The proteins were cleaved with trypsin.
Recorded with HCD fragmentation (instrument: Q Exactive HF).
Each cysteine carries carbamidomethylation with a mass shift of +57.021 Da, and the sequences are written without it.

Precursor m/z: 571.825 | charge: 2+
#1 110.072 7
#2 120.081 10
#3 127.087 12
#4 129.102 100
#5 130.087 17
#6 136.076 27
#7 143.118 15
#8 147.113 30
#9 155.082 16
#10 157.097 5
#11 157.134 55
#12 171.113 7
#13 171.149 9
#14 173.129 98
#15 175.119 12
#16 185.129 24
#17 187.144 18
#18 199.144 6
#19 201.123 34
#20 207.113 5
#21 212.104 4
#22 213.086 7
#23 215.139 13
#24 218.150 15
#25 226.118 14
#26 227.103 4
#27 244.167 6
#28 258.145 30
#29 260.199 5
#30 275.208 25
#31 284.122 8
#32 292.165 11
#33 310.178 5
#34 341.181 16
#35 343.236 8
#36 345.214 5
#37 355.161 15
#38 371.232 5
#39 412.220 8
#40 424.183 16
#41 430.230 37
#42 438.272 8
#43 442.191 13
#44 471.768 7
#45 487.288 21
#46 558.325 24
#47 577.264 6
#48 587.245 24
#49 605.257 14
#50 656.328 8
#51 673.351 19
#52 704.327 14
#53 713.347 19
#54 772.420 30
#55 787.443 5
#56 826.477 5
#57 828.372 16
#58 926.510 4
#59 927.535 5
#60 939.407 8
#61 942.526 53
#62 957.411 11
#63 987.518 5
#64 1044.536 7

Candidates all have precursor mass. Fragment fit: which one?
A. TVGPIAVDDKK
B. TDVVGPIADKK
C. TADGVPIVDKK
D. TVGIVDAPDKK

Final answer: D, TVGIVDAPDKK. b and y ions matched in the spectrum: 6 for A, 2 for B, 2 for C and 11 for D.

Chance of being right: 99%
Peaks accounted for: y1-H2O = 129.102; y1-NH3 = 130.087; y1 = 147.113; a2 = 173.129; b2 = 201.123; b3 = 258.145; y2 = 275.208; int. DAP = 284.122; int. PDK = 341.181; a4 = 343.236; b4 = 371.232; int. APDK = 412.220; y9 2+ = 471.768; y4 = 487.288; y5 = 558.325; y6-NH3 = 656.328; y6 = 673.351; y7 = 772.420; y9 = 942.526
Another precursor seems to contribute: ALEDGPEPDAK/2 at m/z 571.27, with b2 = 185.129; y2 = 218.150; y4 = 430.230; y7 = 713.347; y8 = 828.372; y9 = 957.411